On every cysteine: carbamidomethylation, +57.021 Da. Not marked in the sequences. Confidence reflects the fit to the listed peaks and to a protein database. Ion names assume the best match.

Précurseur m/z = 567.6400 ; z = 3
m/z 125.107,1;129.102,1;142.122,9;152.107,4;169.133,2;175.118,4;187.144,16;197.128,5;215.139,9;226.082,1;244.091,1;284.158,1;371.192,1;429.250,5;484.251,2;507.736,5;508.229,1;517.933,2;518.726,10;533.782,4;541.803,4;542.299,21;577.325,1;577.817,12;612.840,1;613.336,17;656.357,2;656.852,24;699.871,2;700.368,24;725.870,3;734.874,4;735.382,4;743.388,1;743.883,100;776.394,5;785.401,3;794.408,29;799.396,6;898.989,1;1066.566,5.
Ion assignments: 175.118 is y1 +R, 429.250 is y7++, 542.299 is y9++ +PQ[+0.9840], 577.817 is y10++ +A, 613.336 is y11++ +A, 656.852 is y12++ +S, 700.368 is y13++ +S, 743.883 is y14++ +S, 794.408 is y15++ +T, 215.139 is b2 +LT, 699.871 is b14++, 1066.566 is y9-NH3, 533.782 is y9-NH3++, 734.874 is y14-H2O++, 785.401 is y15-H2O++, 197.128 is b2-H2O, 284.158 is b3-H2O, 371.192 is b4-H2O, 187.144 is a2, 735.382 is y14-H2O++ M+1
Rank 1: LTSSSAAPQ[+0.9840]RPISTQR
Estimated probability: 80%
Alternative assignments: LTSSSAAPQRPISTQ[+0.9840]R (10%)
Measured neutral mass: 1699.898 Da

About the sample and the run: The analysed material came from Homo sapiens. MS2 fragmentation method: HCD.